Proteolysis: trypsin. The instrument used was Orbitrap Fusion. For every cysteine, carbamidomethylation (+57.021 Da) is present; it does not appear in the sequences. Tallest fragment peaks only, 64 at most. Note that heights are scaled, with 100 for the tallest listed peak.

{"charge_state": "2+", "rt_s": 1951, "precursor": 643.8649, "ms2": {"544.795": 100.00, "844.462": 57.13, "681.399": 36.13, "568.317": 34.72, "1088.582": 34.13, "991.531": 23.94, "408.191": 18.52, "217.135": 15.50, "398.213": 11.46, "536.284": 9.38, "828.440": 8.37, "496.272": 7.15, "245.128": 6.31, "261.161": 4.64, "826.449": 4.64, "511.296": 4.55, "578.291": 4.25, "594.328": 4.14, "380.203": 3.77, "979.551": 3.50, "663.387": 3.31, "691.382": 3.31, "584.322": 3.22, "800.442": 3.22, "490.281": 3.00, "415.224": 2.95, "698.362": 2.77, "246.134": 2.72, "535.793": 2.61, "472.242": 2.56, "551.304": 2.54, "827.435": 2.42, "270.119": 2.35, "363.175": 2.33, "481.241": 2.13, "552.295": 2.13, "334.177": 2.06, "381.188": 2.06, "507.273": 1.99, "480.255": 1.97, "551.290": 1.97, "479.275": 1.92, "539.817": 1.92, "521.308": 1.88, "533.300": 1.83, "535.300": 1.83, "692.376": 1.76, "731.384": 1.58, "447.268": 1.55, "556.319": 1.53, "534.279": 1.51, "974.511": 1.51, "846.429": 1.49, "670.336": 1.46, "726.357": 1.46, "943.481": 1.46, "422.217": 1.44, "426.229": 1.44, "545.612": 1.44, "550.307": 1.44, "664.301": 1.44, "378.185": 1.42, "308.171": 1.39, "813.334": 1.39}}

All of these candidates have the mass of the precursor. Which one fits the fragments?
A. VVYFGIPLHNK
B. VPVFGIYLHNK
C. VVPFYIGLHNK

Pick C, VVPFYIGLHNK. The matched b and y ions number 6 for A, 7 for B and 10 for C.

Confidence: 0.99
Annotated peaks:
  398.213 y(3)
  511.296 y(4)
  568.317 y(5)
  681.399 y(6)
  844.462 y(7)
  991.531 y(8)
  496.272 y(8) 2+
  1088.582 y(9)
  544.795 y(9) 2+
  594.328 y(10) 2+
  380.203 y(3)-H2O
  381.188 y(3)-NH3
  551.290 y(5)-NH3
  827.435 y(7)-NH3
  974.511 y(8)-NH3
  536.284 y(9)-NH3 2+
  245.128 int. PF
  308.171 int. GLH
  334.177 int. YIG
  408.191 int. PFY
  481.241 int. FYIG
  578.291 int. PFYIG
  691.382 int. PFYIGL